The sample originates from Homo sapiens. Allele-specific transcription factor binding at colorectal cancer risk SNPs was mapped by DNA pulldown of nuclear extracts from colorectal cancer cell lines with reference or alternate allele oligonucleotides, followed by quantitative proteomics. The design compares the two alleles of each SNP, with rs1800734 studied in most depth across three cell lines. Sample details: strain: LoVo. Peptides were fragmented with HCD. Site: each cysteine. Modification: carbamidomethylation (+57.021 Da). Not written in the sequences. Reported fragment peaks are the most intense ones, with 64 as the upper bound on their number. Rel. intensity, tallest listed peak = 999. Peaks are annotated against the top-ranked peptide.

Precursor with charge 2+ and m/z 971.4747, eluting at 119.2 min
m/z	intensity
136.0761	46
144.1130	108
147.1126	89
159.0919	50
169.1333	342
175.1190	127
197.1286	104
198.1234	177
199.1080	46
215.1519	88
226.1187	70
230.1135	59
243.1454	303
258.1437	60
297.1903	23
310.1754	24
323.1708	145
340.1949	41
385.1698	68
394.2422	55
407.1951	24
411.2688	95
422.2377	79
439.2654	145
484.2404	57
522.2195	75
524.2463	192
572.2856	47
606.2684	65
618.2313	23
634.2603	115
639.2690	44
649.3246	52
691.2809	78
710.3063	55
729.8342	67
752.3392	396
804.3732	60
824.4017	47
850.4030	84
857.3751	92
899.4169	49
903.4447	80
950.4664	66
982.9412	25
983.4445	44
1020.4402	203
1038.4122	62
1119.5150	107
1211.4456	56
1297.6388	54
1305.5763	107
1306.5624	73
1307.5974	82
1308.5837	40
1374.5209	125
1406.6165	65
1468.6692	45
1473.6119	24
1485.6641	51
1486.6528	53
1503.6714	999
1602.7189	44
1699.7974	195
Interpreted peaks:
y1 175.1190
y4 524.2463
y5 639.2690
y6 710.3063
y7 857.3751
y8 1020.4402
y9 1119.5150
y11 1305.5763
y12 1406.6165
y13 1503.6714
y13(2+) 752.3392
y14 1602.7189
y15 1699.7974
y15(2+) 850.4030
b2 243.1454
b3 340.1949
b4 439.2654
y13-H2O 1485.6641
y13-NH3 1486.6528
b2-NH3 226.1187
b3-NH3 323.1708
b4-NH3 422.2377
a1 144.1130
a2 215.1519
a4 411.2688
internal-PV-CO 169.1333
internal-PV 197.1286
internal-PT 199.1080
internal-PTGE 385.1698
internal-PTGEV 484.2404
immonium Y 136.0761
Candidate peptides:
1) [+43.0058]-KAPVPTGEVYFADSFDR | almost certain
Modifications: carbamylation on the N-terminus
Elemental formula: C88H128N22O28
Theoretical neutral mass: 1940.9268 Da
Precursor error: +4.1 ppm
Bond coverage: 12 of 16
Precursor neutral mass: 1940.935 Da
Residues whose order the peaks leave open: K1-A2, G7-E8, S14-D16